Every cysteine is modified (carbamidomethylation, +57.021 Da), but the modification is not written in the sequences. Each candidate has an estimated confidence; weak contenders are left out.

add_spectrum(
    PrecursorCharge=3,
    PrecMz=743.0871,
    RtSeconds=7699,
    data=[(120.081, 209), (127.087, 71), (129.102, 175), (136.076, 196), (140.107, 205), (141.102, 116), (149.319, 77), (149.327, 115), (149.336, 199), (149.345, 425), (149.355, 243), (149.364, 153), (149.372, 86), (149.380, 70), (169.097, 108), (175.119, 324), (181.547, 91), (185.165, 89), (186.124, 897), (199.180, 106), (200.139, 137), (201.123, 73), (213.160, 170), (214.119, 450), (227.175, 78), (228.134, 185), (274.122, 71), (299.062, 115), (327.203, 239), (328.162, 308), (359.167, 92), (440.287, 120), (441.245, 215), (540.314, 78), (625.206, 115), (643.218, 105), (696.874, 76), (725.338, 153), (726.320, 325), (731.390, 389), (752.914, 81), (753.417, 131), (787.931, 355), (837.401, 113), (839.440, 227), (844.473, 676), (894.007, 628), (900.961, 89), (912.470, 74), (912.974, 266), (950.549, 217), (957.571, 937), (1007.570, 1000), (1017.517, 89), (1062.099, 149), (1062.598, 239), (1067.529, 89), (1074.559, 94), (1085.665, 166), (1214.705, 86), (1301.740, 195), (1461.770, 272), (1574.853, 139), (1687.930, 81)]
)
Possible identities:
- NVNLVLLCSEKPSK(prop)TLLSR (prob. 55%)
Observed mass: 2226.239 Da
Fragment assignments: 1007.57: y17 2+; 957.57: y8; 186.12: a2; 844.47: y14 2+; 894.01: y15 2+; 214.12: b2; 731.39: y12 2+; 787.93: y13 2+; 175.12: y1; 328.16: b3; 1461.77: y12; 327.20: int. VNL; 950.55: y16 2+; 441.25: b4; 1301.74: y11; 228.13: int. NL; 213.16: int. LV; 1085.67: y9; 1574.85: y13; 200.14: int. NL-CO; 440.29: int. NLVL; 199.18: int. LL-CO; 185.17: int. LV-CO; 1214.71: y10; 1687.93: y14; 540.31: b5; 227.18: int. LL; 201.12: int. LS; 274.12: int. LC

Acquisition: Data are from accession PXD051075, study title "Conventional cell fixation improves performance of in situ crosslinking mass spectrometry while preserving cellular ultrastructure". The study's record names Escherichia coli and Homo sapiens. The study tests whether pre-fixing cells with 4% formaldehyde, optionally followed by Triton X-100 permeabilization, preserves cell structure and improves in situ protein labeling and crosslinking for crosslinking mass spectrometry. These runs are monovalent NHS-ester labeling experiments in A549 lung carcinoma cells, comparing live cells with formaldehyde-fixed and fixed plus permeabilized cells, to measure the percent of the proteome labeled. Sample conditions: strain: A549; material: cells; treatment: 4% formaldehyde fixation; dose: 1 mM labeling reagent; time: 30 min labeling; medium: Ham's F-12K with 10% FBS. Digestion protease: trypsin. The instrument in this experiment was Orbitrap Eclipse; ions were fragmented by HCD.